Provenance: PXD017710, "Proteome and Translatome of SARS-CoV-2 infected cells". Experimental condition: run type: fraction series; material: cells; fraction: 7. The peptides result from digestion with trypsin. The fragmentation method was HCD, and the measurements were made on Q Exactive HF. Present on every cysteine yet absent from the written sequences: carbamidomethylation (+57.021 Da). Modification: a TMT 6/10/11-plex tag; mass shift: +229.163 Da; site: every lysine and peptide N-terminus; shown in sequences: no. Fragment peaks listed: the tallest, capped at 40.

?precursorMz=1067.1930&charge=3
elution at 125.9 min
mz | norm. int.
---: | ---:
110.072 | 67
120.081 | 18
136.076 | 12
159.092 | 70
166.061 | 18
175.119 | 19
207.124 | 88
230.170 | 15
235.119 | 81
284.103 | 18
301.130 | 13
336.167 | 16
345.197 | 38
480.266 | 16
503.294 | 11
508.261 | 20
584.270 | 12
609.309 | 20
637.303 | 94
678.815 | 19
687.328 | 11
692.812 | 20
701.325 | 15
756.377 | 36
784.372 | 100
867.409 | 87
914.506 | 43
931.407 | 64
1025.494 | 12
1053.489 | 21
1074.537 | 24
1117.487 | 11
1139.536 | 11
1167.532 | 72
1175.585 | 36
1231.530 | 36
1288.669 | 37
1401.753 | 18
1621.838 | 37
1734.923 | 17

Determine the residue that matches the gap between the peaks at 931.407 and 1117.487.
Between the peaks lies a gap of 186.080, matching tryptophan (W), for which the residue mass is 186.079.

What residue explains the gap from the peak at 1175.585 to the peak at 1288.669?
Gap 113.084: leucine or isoleucine (L/I), residue mass 113.084.

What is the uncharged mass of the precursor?
Using (m/z − 1.00728) × 3, the mass is 3198.557 Da.

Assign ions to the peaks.
  110.072 immonium H
  120.081 immonium F
  136.076 immonium Y
  159.092 immonium W
  175.119 y1
  207.124 int PH-CO
  230.170 intact tag
  235.119 int PH
  301.130 int WN
  345.197 b1
  480.266 a2
  503.294 y5
  508.261 b2
  609.309 a3
  637.303 b3
  756.377 a4
  784.372 b4
  867.409 b5-CH4SO
  914.506 y9
  931.407 b5
  1053.489 b6-CH4SO
  1074.537 y10
  1117.487 b6
  1167.532 b7-CH4SO
  1175.585 y11
  1231.530 b7
  1288.669 y12
  1401.753 y13
  1621.838 y15
  1734.923 y16

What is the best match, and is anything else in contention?
DYEFM(+15.99)WNPHLGYILTCPSNLGTGLR (confidence 99%)

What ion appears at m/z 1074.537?
Peak at m/z 1074.537, assigned y10: the last 10 residues (CPSNLGTGLR), charge 1+.

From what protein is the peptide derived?
Creatine kinase B-type (CKB, P12277), residues 268 to 292.

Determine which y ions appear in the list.
y1, y5, y9, y10, y11, y12, y13, y15 and y16.

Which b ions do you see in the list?
b1, b2, b3, b4, b5, b6 and b7.